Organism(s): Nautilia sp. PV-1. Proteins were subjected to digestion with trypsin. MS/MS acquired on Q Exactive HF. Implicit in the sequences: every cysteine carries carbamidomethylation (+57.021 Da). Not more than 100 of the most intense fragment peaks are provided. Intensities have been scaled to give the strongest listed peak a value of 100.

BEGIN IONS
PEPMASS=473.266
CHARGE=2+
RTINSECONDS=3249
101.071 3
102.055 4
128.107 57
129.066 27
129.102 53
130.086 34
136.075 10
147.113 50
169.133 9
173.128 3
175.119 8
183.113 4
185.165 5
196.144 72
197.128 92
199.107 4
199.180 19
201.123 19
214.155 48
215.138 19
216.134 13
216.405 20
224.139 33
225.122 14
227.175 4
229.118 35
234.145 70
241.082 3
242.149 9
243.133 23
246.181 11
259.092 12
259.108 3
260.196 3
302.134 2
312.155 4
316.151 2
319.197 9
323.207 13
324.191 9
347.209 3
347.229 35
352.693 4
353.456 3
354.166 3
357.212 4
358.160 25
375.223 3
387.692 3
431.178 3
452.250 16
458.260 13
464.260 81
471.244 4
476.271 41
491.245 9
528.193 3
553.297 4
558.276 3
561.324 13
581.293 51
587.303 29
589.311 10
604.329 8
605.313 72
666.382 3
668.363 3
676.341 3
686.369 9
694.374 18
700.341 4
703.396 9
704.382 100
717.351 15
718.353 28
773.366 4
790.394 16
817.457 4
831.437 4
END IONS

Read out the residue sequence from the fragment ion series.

The precursor ion at m/z 473.266 carries charge 2+, so its neutral mass is 944.517 Da.

Series: y; read from: C-terminus; start: water plus a proton (19.018):
y1 147.113: +128.095 = K
y2 234.145: +87.032 = S
y3 347.229: +113.084 = L/I
y4 476.271: +129.042 = E
y5 605.313: +129.042 = E
y6 704.382: +99.069 = V
Subtracting the last y ion from MH+: 241.14 = a gap consistent with L/I + Q

Together the steps give <gap 241.14>VEELSK, with each open stretch written as its mass. L stands for leucine or isoleucine, which have the same mass.

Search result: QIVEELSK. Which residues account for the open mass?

241.14 Da is QI, whose residues add up to 241.143.
Peptide mass: 944.518 Da (calculated).

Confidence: 0.99
Peaks accounted for: 147.11 y1, 234.15 y2, 347.23 y3, 476.27 y4, 605.31 y5, 704.38 y6, 352.69 y6(2+), 242.15 b2, 129.10 y1-H2O, 130.09 y1-NH3, 216.13 y2-H2O, 458.26 y4-H2O, 587.30 y5-H2O, 686.37 y6-H2O, 224.14 b2-H2O, 225.12 b2-NH3, 323.21 b3-H2O, 324.19 b3-NH3, 452.25 b4-H2O, 581.29 b5-H2O, 694.37 b6-H2O, 101.07 a1, 214.16 a2, 464.26 parent-H2O(2+), 173.13 internal LS-CO, 183.11 internal LS-H2O, 201.12 internal LS, 215.14 internal EL-CO, 229.12 internal VE, 241.08 internal EE-H2O, 243.13 internal EL, 259.09 internal EE, 358.16 internal VEE, 471.24 internal IVEE, 102.06 E immonium